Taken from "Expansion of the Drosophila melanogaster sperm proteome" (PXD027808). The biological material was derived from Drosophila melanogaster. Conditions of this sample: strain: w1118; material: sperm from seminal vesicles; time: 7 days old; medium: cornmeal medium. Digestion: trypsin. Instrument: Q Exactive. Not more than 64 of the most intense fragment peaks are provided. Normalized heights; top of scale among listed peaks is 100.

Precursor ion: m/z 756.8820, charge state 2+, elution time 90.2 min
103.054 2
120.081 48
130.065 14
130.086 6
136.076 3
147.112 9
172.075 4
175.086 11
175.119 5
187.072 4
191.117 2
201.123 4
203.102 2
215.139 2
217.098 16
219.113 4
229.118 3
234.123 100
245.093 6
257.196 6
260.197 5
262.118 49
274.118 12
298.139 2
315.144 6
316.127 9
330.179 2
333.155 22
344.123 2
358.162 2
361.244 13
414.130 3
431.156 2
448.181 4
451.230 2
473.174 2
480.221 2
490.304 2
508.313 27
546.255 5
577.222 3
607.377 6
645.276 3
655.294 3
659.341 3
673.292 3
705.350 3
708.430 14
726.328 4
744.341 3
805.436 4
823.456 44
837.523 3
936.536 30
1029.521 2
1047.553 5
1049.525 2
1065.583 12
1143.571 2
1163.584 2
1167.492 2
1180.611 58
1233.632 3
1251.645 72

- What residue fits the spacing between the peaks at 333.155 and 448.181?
  The gap is 115.026, which matches aspartate (D), residue mass 115.027.

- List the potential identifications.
  NFADEIDTVFTIK (secure, 99%)

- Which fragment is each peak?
  147.112 = y1, 260.197 = y2, 361.244 = y3, 508.313 = y4, 607.377 = y5, 708.430 = y6, 823.456 = y7, 936.536 = y8, 1065.583 = y9, 1180.611 = y10, 1251.645 = y11, 262.118 = b2, 333.155 = b3, 448.181 = b4, 577.222 = b5, 130.086 = y1-17, 490.304 = y4-18, 805.436 = y7-18, 1163.584 = y10-17, 1233.632 = y11-18, 245.093 = b2-17, 315.144 = b3-18, 316.127 = b3-17, 431.156 = b4-17, 234.123 = a2, 187.072 = int. AD, 191.117 = int. FA-28, 201.123 = int. TV, 215.139 = int. TI, 219.113 = int. FA, 229.118 = int. ID, 358.162 = int. DEI, 120.081 = immonium F

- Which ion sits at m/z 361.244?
  mz=361.244; ion=y3; description=the last 3 residues (TIK), charge 1+

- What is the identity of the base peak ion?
  The ion at m/z 234.123 is a2, corresponding to the first 2 residues (NF), charge 1+, minus CO.